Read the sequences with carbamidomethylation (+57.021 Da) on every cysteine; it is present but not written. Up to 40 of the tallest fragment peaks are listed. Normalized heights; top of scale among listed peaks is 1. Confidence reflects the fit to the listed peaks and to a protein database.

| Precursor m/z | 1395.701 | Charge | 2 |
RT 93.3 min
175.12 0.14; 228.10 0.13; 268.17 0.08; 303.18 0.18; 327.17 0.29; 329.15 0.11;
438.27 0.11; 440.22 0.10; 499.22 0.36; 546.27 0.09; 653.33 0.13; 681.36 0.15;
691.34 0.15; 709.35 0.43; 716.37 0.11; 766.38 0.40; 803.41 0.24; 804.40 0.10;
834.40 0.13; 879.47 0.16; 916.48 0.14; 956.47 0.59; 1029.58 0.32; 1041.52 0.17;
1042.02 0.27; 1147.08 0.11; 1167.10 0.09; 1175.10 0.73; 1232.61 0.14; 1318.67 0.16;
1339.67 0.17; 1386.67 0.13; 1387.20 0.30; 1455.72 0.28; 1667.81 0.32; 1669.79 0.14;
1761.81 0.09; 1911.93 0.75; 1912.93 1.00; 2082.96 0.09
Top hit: [Acetyl]-AGGVDGPIGIPFPDHSSDILSGLNEQR
Certainty: 99%
Lower-ranked matches: none close
PTMs: acetylation on the N-terminus; Share of listed intensity explained: 88%; Bond coverage: 17 of 26; Protein match: Zinc finger and BTB domain-containing protein 7A (ZBTB7A, O95365); Precursor neutral mass: 2789.387 Da; Stretches of unproven order: A1-G3, P7-I8, P11-F12, P13-D14, S16-D18, G22-L23, N24-E25
Fragment assignments:
175.12 0.14 (y(1)+); 228.10 0.13 (b(3)+); 268.17 0.08 (internal GPI); 303.18 0.18 (y(2)+); 327.17 0.29 (b(4)+); 329.15 0.11 (internal GGVD);
438.27 0.11 (unassigned); 440.22 0.10 (unassigned); 499.22 0.36 (b(6)+); 546.27 0.09 (y(4)+); 653.33 0.13 (unassigned); 681.36 0.15 (a(8)+);
691.34 0.15 (b(8)-H2O+); 709.35 0.43 (b(8)+); 716.37 0.11 (y(6)+); 766.38 0.40 (b(9)+); 803.41 0.24 (y(7)+); 804.40 0.10 (unassigned);
834.40 0.13 (y(15)++); 879.47 0.16 (b(10)+); 916.48 0.14 (y(8)+); 956.47 0.59 (y(17)++); 1029.58 0.32 (y(9)+); 1041.52 0.17 (y(19)++);
1042.02 0.27 (y(19)++ isotope); 1147.08 0.11 (unassigned); 1167.10 0.09 (unassigned); 1175.10 0.73 (y(22)++); 1232.61 0.14 (y(23)++); 1318.67 0.16 (y(12)+);
1339.67 0.17 (unassigned); 1386.67 0.13 (unassigned); 1387.20 0.30 (p-NH3++); 1455.72 0.28 (y(13)+); 1667.81 0.32 (y(15)+); 1669.79 0.14 (unassigned);
1761.81 0.09 (b(18)+); 1911.93 0.75 (y(17)+); 1912.93 1.00 (y(17)+ isotope); 2082.96 0.09 (unassigned)

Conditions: The sample was obtained from Homo sapiens. Experimental condition: extract: whole proteome; method: triplex SILAC (light/medium/heavy), basic reversed-phase fractionation, Q Exactive; silac mix: light DMSO, medium lenalidomide 1 uM, heavy lenalidomide 10 uM; fraction: 14. Proteolytic enzyme: trypsin. Tandem mass spectra were obtained by HCD.